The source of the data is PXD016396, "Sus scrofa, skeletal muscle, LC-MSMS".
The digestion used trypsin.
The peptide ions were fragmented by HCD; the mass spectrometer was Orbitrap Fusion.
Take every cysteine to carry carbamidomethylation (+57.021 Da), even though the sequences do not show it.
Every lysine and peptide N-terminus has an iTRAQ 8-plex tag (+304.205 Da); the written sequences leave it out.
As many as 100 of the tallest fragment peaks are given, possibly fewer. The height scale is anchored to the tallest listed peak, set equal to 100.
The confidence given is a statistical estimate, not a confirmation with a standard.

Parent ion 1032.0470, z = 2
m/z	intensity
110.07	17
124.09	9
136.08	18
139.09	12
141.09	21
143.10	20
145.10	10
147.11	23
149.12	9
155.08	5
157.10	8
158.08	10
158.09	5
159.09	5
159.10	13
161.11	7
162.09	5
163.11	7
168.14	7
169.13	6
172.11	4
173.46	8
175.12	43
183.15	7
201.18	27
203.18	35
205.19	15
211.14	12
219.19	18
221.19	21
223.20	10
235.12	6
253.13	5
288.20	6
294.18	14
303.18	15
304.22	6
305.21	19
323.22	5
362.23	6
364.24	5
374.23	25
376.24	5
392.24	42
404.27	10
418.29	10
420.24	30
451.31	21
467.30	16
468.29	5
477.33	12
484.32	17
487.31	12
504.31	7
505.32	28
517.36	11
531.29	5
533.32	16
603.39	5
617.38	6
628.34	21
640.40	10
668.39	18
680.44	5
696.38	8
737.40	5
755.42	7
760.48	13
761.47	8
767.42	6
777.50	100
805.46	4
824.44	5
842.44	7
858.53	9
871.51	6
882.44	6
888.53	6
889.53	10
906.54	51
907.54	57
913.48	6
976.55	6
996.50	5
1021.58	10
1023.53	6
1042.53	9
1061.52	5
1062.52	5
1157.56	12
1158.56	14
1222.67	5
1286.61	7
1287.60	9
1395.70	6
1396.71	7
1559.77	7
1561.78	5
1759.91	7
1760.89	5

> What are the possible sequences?
SLYSSAEN(+0.98)EPPVPLVR
Chance of being right: 99%

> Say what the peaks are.
- 136.08: Imm-Y
- 158.09: y1-NH3
- 175.12: y1
- 294.18: int PPV
- 364.24: a1
- 392.24: b1
- 467.30: y4-NH3
- 477.33: a2
- 484.32: y4
- 487.31: b2-H2O
- 504.31: int PPVPL
- 505.32: b2
- 640.40: a3
- 668.39: b3
- 680.44: y6
- 737.40: b4-H2O
- 755.42: b4
- 760.48: y7-NH3
- 777.50: y7
- 824.44: b5-H2O
- 842.44: b5
- 888.53: y8-H2O
- 889.53: y8-NH3
- 906.54: y8
- 907.54: y8+i
- 913.48: b6
- 1021.58: y9
- 1023.53: p-NH3²⁺
- 1042.53: b7
- 1157.56: b8
- 1158.56: b8+i
- 1286.61: b9
- 1395.70: y13
- 1396.71: y13+i
- 1561.78: b12-H2O